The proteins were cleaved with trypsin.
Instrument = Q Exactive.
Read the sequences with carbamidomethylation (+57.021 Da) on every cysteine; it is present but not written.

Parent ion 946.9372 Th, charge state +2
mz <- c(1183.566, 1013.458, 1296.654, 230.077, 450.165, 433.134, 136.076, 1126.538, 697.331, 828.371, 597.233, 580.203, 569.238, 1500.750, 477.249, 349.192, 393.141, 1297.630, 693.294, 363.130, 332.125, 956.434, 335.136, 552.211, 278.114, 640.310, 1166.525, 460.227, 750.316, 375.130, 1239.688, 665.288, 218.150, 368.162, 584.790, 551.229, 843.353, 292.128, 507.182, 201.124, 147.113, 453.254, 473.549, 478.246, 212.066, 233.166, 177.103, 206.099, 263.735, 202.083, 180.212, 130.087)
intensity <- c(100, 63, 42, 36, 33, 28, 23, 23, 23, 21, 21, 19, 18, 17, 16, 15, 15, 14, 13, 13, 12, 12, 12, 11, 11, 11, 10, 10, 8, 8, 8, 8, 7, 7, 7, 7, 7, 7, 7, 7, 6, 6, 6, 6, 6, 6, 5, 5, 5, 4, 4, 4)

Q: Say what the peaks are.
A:
* 130.087 = y(1)-17
* 136.076 = Imm-Y
* 147.113 = y(1)
* 201.124 = y(2)-17
* 202.083 = a(2)
* 212.066 = b(2)-18
* 218.150 = y(2)
* 230.077 = b(2)
* 278.114 = NY internal
* 292.128 = YQ internal
* 335.136 = NYG internal
* 349.192 = y(3)
* 368.162 = YGF internal
* 375.130 = b(3)-18
* 393.141 = b(3)
* 433.134 = b(4)-17
* 450.165 = b(4)
* 460.227 = y(4)-17
* 477.249 = y(4)
* 569.238 = a(5)
* 580.203 = b(5)-17
* 597.233 = b(5)
* 640.310 = y(5)
* 693.294 = b(6)-17
* 697.331 = y(6)
* 750.316 = b(7)-17
* 828.371 = y(7)
* 956.434 = y(8)
* 1013.458 = y(9)
* 1126.538 = y(10)
* 1166.525 = y(11)-17
* 1183.566 = y(11)
* 1296.654 = y(12)
* 1500.750 = y(14)

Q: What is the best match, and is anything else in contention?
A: DNYGFIGLGQMGYQMAK
Reliability: 99%

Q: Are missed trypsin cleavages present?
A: No site was missed.

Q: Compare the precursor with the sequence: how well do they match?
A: Compared with the calculated m/z (946.9371), the error amounts to +0.1 ppm.